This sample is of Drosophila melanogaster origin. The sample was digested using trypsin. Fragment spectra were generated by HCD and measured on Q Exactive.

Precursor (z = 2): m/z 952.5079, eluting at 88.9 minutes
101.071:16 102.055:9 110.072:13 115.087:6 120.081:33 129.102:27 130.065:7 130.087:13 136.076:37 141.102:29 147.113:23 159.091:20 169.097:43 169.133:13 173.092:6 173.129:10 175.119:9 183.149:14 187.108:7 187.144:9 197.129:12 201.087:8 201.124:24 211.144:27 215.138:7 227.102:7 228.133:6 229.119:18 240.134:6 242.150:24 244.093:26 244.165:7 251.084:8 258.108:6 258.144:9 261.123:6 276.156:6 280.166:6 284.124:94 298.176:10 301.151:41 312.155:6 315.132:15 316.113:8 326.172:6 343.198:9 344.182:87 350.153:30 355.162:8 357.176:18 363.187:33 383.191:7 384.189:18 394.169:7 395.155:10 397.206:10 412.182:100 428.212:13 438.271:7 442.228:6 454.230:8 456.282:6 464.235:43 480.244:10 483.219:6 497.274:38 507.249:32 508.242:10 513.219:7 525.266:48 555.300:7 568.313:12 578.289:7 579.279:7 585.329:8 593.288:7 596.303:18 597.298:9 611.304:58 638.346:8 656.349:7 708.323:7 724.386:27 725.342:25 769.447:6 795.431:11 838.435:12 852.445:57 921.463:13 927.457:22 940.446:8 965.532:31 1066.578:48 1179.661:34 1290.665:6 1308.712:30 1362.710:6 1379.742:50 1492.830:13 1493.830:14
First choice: PADQLAELTLGAIFTSEK
ID confidence: 99%
Elemental formula: C85H138N20O29
Theoretical neutral mass: 1902.9939 Da
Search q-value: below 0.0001
Source protein: Asparagine--tRNA ligase, cytoplasmic (AsnRS, Q9V434)
Species: Drosophila melanogaster
Measured neutral mass: 1903.001 Da
Fragment ions: [(147.113, "y1"), (276.156, "y2"), (363.187, "y3"), (464.235, "y4"), (611.304, "y5"), (724.386, "y6"), (795.431, "y7"), (852.445, "y8"), (965.532, "y9"), (1066.578, "y10"), (1179.661, "y11"), (1308.712, "y12"), (1379.742, "y13"), (1492.830, "y14"), (169.097, "b2"), (284.124, "b3"), (412.182, "b4"), (525.266, "b5"), (596.303, "b6"), (725.342, "b7"), (838.435, "b8"), (129.102, "y1-H2O"), (130.087, "y1-NH3"), (258.144, "y2-H2O"), (593.288, "y5-H2O"), (1362.710, "y13-NH3"), (394.169, "b4-H2O"), (395.155, "b4-NH3"), (508.242, "b5-NH3"), (578.289, "b6-H2O"), (579.279, "b6-NH3"), (708.323, "b7-NH3"), (921.463, "b9-H2O"), (141.102, "a2"), (384.189, "a4"), (497.274, "a5"), (173.092, "internal AE-CO"), (187.144, "internal LT-CO"), (197.129, "internal LT-H2O"), (201.087, "internal AE"), (215.138, "internal LT"), (242.150, "internal QL"), (244.093, "internal DQ"), (315.132, "internal ADQ"), (326.172, "internal ELT-H2O"), (343.198, "internal TLGA"), (344.182, "internal ELT"), (357.176, "internal DQL"), (428.212, "internal ADQL"), (442.228, "internal QLAE"), (101.071, "imm. Q"), (102.055, "imm. E"), (120.081, "imm. F"), (1493.830, "y14 13C")]